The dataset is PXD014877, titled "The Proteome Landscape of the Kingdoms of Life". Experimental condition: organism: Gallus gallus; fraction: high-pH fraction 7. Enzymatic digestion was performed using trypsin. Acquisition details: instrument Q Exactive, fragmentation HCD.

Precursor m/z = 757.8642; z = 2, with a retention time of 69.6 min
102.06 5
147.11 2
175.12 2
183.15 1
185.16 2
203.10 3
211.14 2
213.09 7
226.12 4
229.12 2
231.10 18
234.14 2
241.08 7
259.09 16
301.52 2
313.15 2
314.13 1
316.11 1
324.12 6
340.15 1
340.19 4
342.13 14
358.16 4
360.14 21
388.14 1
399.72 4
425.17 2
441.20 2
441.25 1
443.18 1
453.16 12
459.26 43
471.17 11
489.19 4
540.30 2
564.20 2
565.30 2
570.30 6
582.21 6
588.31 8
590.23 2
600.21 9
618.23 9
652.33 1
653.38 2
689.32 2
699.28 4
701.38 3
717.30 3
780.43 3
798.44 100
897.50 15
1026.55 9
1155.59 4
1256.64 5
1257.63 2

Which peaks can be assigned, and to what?
* 102.06 = a1
* 147.11 = y1
* 183.15 = int PI-CO
* 211.14 = int PI
* 226.12 = int PQ
* 229.12 = int EV
* 231.10 = a2
* 234.14 = y2
* 241.08 = b2-H2O
* 259.09 = b2
* 313.15 = int PQS
* 340.19 = int PIE
* 342.13 = b3-H2O
* 358.16 = int EEV
* 360.14 = b3
* 399.72 = y7 2+
* 459.26 = y4
* 471.17 = b4-H2O
* 489.19 = b4
* 565.30 = int PIEPQ
* 588.31 = y5
* 590.23 = a5
* 600.21 = b5-H2O
* 618.23 = b5
* 652.33 = int PIEPQS
* 699.28 = b6-H2O
* 701.38 = y6
* 717.30 = b6
* 780.43 = y7-H2O
* 798.44 = y7
* 897.50 = y8
* 1026.55 = y9
* 1155.59 = y10
* 1256.64 = y11

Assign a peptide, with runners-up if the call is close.
EETEEVPIEPQSK (confidence 0.99)

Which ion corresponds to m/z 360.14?
It is b3 at m/z 360.14: the first 3 residues (EET), charge 1+.

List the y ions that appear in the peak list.
y1, y2, y4, y5, y6, y7, y8, y9, y10 and y11.

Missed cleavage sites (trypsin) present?
None were missed.